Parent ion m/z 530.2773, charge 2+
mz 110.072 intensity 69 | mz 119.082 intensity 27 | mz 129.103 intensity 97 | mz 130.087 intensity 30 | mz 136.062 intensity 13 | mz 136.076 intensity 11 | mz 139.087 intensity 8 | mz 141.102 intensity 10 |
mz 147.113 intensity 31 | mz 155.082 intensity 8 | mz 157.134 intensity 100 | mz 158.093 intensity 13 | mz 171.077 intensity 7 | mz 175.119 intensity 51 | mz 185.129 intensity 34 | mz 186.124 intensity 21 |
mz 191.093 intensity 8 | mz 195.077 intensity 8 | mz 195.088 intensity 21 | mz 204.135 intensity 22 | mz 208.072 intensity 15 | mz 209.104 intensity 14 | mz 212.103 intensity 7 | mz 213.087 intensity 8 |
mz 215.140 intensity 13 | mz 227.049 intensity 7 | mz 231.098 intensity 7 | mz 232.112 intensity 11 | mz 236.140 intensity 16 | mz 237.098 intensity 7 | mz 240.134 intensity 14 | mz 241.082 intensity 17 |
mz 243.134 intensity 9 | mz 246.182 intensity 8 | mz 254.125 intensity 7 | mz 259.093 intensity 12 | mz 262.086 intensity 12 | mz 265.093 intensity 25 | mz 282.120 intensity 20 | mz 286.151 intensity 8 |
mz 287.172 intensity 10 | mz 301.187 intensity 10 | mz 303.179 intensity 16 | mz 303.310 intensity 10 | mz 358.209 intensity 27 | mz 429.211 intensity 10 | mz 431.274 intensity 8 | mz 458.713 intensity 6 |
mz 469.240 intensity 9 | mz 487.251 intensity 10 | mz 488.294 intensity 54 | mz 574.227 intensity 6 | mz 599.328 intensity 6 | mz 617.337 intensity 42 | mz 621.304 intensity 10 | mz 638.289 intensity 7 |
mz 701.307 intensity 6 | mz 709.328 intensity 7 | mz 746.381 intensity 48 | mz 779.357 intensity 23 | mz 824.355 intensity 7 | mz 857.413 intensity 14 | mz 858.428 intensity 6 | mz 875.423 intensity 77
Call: ALEEEGKQR
Chance of being right: 0.99
Chemical formula: C43H74N14O17
Monoisotopic mass: 1058.5356 Da
Explained intensity: 40%
Bond coverage: 7 of 8
Taxon: Mus musculus
Measured neutral mass: 1058.540 Da
Residues the ladder does not order: A1-L2
Peaks accounted for:
175.119 → y1 +R
303.179 → y2 +Q
431.274 → y3 +K
488.294 → y4 +G
617.337 → y5 +E
746.381 → y6 +E
875.423 → y7 +E
185.129 → b2 +AL
158.093 → y1-NH3
286.151 → y2-NH3
236.140 → y4-NH3++
599.328 → y5-H2O
857.413 → y7-H2O
429.211 → y7-H2O++
157.134 → a2

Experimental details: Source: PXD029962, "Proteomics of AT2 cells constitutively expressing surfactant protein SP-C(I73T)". Sample origin: Mus musculus. Sample details: strain: C57BL/6J; material: isolated lung alveolar type 2 cells; genotype: Sftpc I73T knock-in with Emc3 deletion in AT2 cells (I73T/CreERT;Emc3 flox/flox). Enzyme used for proteolysis: trypsin. Acquired on Q Exactive HF with HCD.